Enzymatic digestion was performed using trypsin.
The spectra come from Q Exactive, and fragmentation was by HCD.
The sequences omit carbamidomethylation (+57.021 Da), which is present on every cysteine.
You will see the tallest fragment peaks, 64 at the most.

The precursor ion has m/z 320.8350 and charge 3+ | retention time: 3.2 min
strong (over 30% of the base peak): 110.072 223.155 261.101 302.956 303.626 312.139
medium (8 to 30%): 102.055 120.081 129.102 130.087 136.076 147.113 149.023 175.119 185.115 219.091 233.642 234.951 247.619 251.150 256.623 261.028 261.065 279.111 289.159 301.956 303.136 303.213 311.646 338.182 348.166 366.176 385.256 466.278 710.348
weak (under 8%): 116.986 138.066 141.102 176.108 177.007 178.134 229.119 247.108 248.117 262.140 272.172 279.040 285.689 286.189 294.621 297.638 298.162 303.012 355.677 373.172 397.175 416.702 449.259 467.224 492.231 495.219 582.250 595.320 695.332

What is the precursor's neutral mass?
(m/z − 1.00728) × 3 = 959.483 Da.

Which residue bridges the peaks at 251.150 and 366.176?
Spacing 115.026 -> aspartate (D), residue mass 115.027.

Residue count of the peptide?
It has 7 residues.

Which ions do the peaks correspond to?
147.113 (y1); 303.213 (y2); 466.278 (y3); 233.642 (y3²⁺); 595.320 (y4); 298.162 (y4²⁺); 710.348 (y5); 355.677 (y5²⁺); 251.150 (b2); 366.176 (b3); 495.219 (b4); 129.102 (y1-H2O); 130.087 (y1-NH3); 286.189 (y2-NH3); 289.159 (y4-H2O²⁺); 348.166 (b3-H2O); 223.155 (a2); 338.182 (a3); 467.224 (a4); 229.119 (int ID); 102.055 (Imm-E); 110.072 (Imm-H); 136.076 (Imm-Y)

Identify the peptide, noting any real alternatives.
HIDEYRK [99%]

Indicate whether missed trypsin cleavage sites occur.
The peptide has 1, after R6.

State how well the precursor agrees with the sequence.
The deviation from the calculated m/z of 320.8348 is +0.7 ppm.